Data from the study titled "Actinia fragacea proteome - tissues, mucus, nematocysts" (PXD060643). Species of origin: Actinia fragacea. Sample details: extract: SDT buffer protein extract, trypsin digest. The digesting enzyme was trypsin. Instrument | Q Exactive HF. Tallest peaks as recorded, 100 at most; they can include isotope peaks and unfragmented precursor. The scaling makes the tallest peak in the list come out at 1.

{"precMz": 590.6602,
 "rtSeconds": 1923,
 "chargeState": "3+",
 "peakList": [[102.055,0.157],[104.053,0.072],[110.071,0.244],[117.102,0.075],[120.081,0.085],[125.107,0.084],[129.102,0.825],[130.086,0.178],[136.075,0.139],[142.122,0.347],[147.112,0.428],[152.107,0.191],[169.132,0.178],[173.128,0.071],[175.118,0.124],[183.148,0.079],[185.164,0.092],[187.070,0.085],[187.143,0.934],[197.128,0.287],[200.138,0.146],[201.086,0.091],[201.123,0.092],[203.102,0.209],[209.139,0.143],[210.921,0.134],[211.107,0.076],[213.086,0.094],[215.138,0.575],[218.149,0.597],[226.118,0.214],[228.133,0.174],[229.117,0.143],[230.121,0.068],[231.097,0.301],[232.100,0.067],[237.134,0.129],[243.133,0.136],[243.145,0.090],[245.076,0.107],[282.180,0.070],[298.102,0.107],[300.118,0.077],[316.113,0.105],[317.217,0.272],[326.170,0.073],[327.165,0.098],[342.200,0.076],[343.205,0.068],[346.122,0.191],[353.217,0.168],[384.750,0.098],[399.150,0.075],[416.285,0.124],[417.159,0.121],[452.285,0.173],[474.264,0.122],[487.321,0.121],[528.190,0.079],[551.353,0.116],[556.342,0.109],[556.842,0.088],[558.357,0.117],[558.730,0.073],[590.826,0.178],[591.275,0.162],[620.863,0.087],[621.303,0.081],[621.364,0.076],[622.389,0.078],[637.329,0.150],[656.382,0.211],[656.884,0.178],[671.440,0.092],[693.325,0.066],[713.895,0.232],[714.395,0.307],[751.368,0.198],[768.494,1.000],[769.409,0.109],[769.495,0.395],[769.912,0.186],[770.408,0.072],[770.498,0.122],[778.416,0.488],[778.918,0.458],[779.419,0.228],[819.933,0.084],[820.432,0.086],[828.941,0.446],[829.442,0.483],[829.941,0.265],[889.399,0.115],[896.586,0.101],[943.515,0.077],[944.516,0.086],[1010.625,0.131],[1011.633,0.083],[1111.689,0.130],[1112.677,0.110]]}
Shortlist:
- ITEDAETNKPLAAVVAK [confident]
Molecular formula: C77H132N20O27; Error: +1.0 ppm; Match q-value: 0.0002; Protein: Protocadherin-like protein (LOC116305706, A0A6P8J133); Neutral mass: 1768.959 Da
Ion assignments: 147.112 (y1), 218.149 (y2), 317.217 (y3), 416.285 (y4), 487.321 (y5), 558.357 (y6), 671.440 (y7), 768.494 (y8), 384.750 (y8^2+), 896.586 (y9), 1010.625 (y10), 556.342 (y11^2+), 620.863 (y12^2+), 656.382 (y13^2+), 713.895 (y14^2+), 778.416 (y15^2+), 828.941 (y16^2+), 215.138 (b2), 129.102 (y1-H2O), 130.086 (y1-NH3), 200.138 (y2-H2O), 201.123 (y2-NH3), 769.409 (y15-H2O^2+), 819.933 (y16-H2O^2+), 197.128 (b2-H2O), 326.170 (b3-H2O), 187.143 (a2), 187.070 (internal DA), 201.086 (internal AE), 203.102 (internal TE-CO), 213.086 (internal TE-H2O), 231.097 (internal TE), 243.145 (internal NK), 245.076 (internal ED), 282.180 (internal PLA), 298.102 (internal EDA-H2O), 316.113 (internal EDA), 346.122 (internal TED), 353.217 (internal PLAA), 417.159 (internal TEDA), 452.285 (internal PLAAV), 551.353 (internal PLAAVV), 102.055 (E immonium), 232.100 (internal TE M+1), 556.842 (y11^2+ M+1), 621.364 (y12^2+ M+1), 656.884 (y13^2+ M+1), 714.395 (y14^2+ M+1), 769.495 (y8 M+1), 769.912 (y15-H2O^2+ M+1), 770.408 (y15-H2O^2+ M+2), 770.498 (y8 M+2), 778.918 (y15^2+ M+1), 779.419 (y15^2+ M+2), 820.432 (y16-H2O^2+ M+1), 829.442 (y16^2+ M+1), 829.941 (y16^2+ M+2), 1011.633 (y10 M+1)